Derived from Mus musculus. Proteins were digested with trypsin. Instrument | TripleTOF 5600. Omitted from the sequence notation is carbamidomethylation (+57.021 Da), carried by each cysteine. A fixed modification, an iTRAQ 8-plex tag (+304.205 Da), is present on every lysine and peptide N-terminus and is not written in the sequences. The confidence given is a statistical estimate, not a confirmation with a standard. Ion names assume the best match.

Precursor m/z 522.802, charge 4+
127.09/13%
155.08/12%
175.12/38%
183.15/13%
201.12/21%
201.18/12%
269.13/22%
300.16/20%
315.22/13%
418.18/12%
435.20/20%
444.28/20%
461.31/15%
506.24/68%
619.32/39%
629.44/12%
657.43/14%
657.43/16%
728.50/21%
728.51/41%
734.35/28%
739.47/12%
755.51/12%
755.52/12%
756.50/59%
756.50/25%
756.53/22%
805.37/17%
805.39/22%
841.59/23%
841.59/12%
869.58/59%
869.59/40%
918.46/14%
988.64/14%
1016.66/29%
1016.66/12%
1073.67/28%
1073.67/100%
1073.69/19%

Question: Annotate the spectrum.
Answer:
internal-GP-CO 127.09
internal-GP 155.08
y1+ 175.12
internal-IAD 300.16
y3-NH3+ 418.18
y3+ 435.20
b1+ 461.31
y4+ 506.24
y5+ 619.32
a3+ 629.44
b3+ 657.43
a4+ 728.51
y6+ 734.35
b4-NH3+ 739.47
b4+ 756.50
y7+ 805.39
a5+ 841.59
b5+ 869.59
y8+ 918.46
b6+ 1016.66
b7+ 1073.67

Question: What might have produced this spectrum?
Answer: RPVVLFGPIADIAMER, probability 99%

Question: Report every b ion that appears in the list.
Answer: b1, b3, b4, b5, b6 and b7.